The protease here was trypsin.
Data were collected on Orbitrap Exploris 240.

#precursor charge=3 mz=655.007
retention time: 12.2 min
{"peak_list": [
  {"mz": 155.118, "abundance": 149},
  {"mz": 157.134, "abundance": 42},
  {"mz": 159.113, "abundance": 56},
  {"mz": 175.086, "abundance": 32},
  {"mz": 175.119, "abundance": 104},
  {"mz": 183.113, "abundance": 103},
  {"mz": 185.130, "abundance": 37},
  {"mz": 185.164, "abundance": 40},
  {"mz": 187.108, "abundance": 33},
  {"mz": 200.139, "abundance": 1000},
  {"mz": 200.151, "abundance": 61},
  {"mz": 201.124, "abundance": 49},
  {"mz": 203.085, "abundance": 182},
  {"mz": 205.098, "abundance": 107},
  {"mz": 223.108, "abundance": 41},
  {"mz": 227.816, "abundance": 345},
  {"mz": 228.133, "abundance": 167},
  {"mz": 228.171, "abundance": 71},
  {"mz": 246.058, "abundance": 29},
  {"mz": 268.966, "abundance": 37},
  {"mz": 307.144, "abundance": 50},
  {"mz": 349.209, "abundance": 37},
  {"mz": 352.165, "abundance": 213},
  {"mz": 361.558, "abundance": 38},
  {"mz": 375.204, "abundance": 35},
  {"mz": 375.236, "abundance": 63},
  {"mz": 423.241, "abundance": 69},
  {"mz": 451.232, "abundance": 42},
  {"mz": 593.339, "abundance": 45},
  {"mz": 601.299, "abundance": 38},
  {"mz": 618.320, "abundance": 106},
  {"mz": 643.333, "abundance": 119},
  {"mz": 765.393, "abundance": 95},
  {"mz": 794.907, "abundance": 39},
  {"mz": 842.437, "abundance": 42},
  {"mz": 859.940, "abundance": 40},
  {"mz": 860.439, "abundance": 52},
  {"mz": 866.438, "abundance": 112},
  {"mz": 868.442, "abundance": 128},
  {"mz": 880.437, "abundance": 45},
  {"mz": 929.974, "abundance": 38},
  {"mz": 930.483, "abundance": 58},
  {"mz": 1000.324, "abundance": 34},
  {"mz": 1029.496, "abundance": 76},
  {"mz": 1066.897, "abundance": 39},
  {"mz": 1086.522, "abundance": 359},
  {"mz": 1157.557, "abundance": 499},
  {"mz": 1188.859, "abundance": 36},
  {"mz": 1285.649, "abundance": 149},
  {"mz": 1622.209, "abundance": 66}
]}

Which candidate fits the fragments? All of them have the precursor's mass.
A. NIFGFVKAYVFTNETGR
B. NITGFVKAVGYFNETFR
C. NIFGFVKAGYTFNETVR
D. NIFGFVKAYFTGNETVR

The peptide is NIFGFVKAGYTFNETVR (C). The b and y ions that match come to 10 for A, 4 for B, 13 for C and 11 for D.

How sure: 0.99
Assigned peaks: 175.12 is y1; 375.24 is y3; 618.32 is y5; 765.39 is y6; 866.44 is y7; 1029.50 is y8; 1086.52 is y9; 1157.56 is y10; 1285.65 is y11; 643.33 is y11 2+; 868.44 is y15 2+; 228.13 is b2; 375.20 is b3; 601.30 is y5-NH3; 859.94 is y15-NH3 2+; 200.14 is a2; 183.11 is int. TV-H2O; 201.12 is int. TV; 205.10 is int. FG; 228.17 is int. VK; 352.17 is int. FGF; 451.23 is int. FGFV; 860.44 is y15-NH3 2+ 13C